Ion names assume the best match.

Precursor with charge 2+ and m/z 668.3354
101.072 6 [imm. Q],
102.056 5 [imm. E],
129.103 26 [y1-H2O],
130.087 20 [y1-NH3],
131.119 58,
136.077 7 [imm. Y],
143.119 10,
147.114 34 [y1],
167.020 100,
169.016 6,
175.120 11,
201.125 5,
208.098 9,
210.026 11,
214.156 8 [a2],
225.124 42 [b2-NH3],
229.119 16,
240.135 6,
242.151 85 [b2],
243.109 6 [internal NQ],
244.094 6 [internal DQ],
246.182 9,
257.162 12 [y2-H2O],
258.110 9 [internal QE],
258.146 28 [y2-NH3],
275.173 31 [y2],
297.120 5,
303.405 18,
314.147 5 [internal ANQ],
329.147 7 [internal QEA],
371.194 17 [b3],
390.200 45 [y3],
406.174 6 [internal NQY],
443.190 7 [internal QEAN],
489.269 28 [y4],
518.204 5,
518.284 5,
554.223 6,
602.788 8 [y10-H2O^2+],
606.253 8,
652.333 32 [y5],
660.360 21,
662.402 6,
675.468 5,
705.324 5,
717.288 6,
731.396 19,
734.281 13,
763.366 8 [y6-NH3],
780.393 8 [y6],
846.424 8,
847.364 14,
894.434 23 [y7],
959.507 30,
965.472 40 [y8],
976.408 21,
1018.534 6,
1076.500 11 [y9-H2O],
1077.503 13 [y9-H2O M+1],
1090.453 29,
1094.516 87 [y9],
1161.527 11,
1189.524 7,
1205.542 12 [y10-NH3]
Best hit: LQEANQYVDQK, almost certain, 99%
Mods: none | Chemical formula: C57H90N16O21 | Monoisotopic mass: 1334.6466 Da | Precursor error: +7.2 ppm | Intensity explained: 58% | Bonds covered: 9 of 10 | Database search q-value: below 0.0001

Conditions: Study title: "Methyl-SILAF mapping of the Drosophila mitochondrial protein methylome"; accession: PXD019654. The material is from Drosophila melanogaster. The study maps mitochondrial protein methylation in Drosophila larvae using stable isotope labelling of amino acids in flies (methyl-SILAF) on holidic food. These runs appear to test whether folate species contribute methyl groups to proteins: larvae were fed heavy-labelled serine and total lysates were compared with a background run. The proteins had been digested by trypsin. Fragmentation technique: HCD.